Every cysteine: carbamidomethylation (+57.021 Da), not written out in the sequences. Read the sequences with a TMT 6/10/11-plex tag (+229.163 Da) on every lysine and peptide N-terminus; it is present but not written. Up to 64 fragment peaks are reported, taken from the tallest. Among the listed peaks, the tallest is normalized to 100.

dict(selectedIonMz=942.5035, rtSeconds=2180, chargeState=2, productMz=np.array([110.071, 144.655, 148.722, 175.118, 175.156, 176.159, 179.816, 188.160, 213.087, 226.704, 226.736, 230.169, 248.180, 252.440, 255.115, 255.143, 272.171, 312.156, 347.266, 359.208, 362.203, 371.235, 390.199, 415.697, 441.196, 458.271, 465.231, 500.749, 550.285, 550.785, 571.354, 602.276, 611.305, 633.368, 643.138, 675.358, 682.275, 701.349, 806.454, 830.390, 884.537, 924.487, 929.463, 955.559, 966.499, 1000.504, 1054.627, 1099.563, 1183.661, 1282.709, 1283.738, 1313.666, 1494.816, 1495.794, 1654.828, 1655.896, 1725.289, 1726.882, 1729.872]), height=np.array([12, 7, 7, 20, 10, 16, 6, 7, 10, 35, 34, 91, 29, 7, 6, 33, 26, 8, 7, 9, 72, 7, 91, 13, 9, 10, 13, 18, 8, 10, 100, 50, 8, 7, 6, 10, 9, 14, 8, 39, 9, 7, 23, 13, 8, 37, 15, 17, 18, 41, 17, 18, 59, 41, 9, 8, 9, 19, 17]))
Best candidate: CPDVEVAVVDISVPR
Certainty: 99%
Error: -5.4 ppm
Share of listed intensity explained: 70%
Bonds covered: 12 of 14
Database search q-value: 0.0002
Precursor neutral mass: 1882.992 Da
Stretches of unproven order: P2-D3, V9-D10
Fragment assignments:
175.118 y_1
213.087 int PD
230.169 intact tag
255.143 y_2-NH3
272.171 y_2
312.156 int PDV
362.203 a_1
371.235 y_3
390.199 b_1
441.196 int PDVE
458.271 y_4
571.354 y_5
602.276 b_3
611.305 int PDVEVA
633.368 y_12-NH3^2
701.349 b_4
830.390 b_5
884.537 y_8
929.463 b_6
955.559 y_9
1000.504 b_7
1054.627 y_10
1099.563 b_8
1183.661 y_11
1282.709 y_12
1313.666 b_10
1494.816 y_14
1495.794 b_12-H2O

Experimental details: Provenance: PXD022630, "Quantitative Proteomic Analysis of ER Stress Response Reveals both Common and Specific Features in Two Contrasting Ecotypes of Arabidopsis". The sample under study is from Arabidopsis thaliana. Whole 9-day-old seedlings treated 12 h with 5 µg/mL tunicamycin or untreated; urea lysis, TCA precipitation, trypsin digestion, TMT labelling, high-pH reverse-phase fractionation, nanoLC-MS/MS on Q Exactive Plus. Experimental condition: material: whole seedlings. The proteins underwent trypsin digestion. Ion dissociation was performed by HCD.